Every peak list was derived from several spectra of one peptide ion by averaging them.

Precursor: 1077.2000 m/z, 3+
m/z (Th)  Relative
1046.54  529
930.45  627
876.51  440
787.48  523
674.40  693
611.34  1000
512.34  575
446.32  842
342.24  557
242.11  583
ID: NDILQMAVLEPELC[Carbamidomethyl]ILDESDSGLDIDALK [weak, 60%]
Fragment annotation: y4+ (446.32), y6+ (674.40), y2-H2O+ (242.11), y10+ (1046.54), y7+ (787.48)

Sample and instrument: The biological material was derived from Escherichia coli. Peptide fragmentation: HCD. Fragments were measured at unit resolution, so match them within 0.5 m/z.